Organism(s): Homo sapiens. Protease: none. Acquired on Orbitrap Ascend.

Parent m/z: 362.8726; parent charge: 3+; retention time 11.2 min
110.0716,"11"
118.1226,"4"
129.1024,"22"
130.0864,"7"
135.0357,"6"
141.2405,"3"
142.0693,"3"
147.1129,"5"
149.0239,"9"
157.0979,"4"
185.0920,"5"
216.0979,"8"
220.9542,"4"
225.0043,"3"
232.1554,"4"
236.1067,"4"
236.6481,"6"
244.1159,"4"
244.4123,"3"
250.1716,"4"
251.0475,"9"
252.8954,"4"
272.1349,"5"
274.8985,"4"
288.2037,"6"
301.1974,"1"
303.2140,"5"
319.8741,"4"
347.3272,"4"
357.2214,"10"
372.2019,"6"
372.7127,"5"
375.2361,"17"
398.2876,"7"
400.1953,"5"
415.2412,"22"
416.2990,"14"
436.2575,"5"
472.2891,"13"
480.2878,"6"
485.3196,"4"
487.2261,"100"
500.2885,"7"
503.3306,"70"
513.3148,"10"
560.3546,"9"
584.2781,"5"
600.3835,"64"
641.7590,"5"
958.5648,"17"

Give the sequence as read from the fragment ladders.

A neutral mass of 1085.596 Da follows from the precursor at m/z 362.8726 with charge 3+.

Start at 19.018 (water plus a proton) and follow the y series from the C-terminus:
y1 147.1129: +128.0951 = K
y2 303.2140: +156.1011 = R
y3 416.2990: +113.0850 = L/I
y4 503.3306: +87.0316 = S
y5 600.3835: +97.0529 = P
The last y ion falls 486.22 short of MH+, which corresponds to residues left unassigned

b series, reading in from the N-terminus, initial value a proton (1.007):
b2 216.0979: +215.0906 = maybe N + T, or Q + S; order not shown
b3 372.2019: +156.1040 = R
b4 487.2261: +115.0242 = D
b5 584.2781: +97.0520 = P

Result: {215.0906}RDPSLRK, incomplete where a mass is shown. Each L may be isoleucine.

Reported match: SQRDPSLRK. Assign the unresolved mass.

Gap 215.0906 -> SQ (215.091)
The whole peptide comes to 1085.594 Da, against 1085.596 measured.

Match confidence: firm
Interpreted peaks: {"b4": 487.2261, "y4": 503.3306, "y5": 600.3835, "y1-H2O": 129.1024, "y3": 416.2990, "b2": 216.0979, "y1-NH3": 130.0864, "y3-H2O": 398.2876, "y8++": 500.2885, "b3": 372.2019, "y2": 303.2140, "y7++": 436.2575, "internal-QRD": 400.1953, "internal-PS": 185.0920, "b5": 584.2781, "internal-RD": 272.1349, "y1": 147.1129, "y4-H2O": 485.3196, "internal-PS-CO": 157.0979, "b4++": 244.1159}